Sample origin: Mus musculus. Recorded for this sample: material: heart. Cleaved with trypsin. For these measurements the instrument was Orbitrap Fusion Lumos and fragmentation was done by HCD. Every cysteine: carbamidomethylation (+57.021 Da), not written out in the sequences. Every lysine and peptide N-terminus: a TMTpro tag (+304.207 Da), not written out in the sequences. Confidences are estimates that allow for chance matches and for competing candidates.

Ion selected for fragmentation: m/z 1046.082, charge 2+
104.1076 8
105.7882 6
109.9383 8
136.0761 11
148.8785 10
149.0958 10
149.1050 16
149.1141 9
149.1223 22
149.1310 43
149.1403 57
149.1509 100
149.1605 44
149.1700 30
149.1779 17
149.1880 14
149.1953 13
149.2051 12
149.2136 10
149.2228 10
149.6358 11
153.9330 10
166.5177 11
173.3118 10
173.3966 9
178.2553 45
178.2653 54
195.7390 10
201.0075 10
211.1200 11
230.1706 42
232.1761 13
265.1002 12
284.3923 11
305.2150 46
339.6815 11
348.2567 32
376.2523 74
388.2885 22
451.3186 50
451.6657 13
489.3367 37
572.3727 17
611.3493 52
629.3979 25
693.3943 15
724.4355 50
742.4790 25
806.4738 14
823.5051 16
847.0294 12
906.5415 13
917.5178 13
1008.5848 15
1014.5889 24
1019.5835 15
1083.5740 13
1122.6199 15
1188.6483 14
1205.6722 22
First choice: ALM(ox)GLYNGQVLCK 99%
PTMs: oxidation on M3 | Formula: C80[13C]14H157N19[15N]4O25S2 | Bond coverage: 10 of 12 | Protein match: Trifunctional enzyme subunit alpha, mitochondrial (Hadha, Q8BMS1) | Location: 338-350 | Organism: Mus musculus | Observed mass: 2090.149 Da | Stretches of unproven order: M3-G4, G8-Q9
Matched peaks: 136.0761 [imm. Y], 305.2150 [whole tag], 348.2567 [a(1)], 376.2523 [b(1)], 451.3186 [y(1)], 489.3367 [b(2)], 572.3727 [b(3)-64], 611.3493 [y(2)], 629.3979 [b(4)-64], 693.3943 [b(4)], 724.4355 [y(3)], 742.4790 [b(5)-64], 806.4738 [b(5)], 823.5051 [y(4)], 1008.5848 [y(6)], 1019.5835 [b(7)-64], 1083.5740 [b(7)], 1122.6199 [y(7)]